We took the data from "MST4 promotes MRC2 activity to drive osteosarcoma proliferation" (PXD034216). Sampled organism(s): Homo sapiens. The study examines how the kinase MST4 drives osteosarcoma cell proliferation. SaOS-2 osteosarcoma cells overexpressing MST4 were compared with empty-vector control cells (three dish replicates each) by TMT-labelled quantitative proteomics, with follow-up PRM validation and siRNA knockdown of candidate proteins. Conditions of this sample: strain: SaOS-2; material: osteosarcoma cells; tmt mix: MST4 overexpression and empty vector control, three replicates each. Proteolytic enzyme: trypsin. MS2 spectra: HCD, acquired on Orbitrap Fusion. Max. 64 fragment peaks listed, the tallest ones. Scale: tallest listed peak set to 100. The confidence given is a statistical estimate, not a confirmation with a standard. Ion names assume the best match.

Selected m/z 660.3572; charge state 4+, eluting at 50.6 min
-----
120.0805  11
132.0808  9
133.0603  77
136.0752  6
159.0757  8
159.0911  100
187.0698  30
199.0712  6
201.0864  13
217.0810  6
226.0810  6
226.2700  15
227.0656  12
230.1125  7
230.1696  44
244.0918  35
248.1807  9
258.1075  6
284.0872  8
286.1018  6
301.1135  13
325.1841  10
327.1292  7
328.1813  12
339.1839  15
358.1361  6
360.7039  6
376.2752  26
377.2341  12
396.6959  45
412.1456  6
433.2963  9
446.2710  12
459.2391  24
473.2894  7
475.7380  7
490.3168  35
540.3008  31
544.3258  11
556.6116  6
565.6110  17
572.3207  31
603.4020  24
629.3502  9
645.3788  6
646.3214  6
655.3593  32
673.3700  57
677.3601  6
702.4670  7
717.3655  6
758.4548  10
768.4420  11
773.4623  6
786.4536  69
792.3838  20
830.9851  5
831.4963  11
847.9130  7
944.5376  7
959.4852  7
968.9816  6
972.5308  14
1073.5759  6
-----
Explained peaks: 376.2752 -> y1 +K[TMT6plex], 490.3168 -> y2 +N, 603.4020 -> y3 +L, 702.4670 -> y4 +V, 773.4623 -> y9²⁺, 830.9851 -> y10²⁺ +N[Deamidated], 377.2341 -> b1 +[TMT6plex]-F, 540.3008 -> b2 +Y, 677.3601 -> b3 +H, 339.1839 -> b3²⁺, 792.3838 -> b4 +D, 396.6959 -> b4²⁺, 847.9130 -> b9²⁺, 565.6110 -> b9³⁺, 968.9816 -> b11²⁺ +IE, 646.3214 -> b11³⁺, 473.2894 -> y2-NH3, 972.5308 -> y12-H2O²⁺, 717.3655 -> int N[Deamidated]DK[TMT6plex]E, 120.0805 -> immonium F, 136.0752 -> immonium Y, 159.0911 -> immonium W, 230.1696 -> whole tag
Possible identities:
#1 [TMT6plex]-FYHDWN[Deamidated]DK[TMT6plex]EIEVLNK[TMT6plex] (high)
Modifications: a TMT 6/10/11-plex tag on the N-terminus, deamidation on N6, a TMT 6/10/11-plex tag on K8 and a TMT 6/10/11-plex tag on K15
Formula: C114[13C]12H187N24[15N]3O34
Calculated mass: 2637.4047 Da
Mass error: -1.9 ppm
Backbone bonds with an ion: 11 of 14
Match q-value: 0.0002
Organism: Homo sapiens
Order taken from the database: D7-E9, I10-E11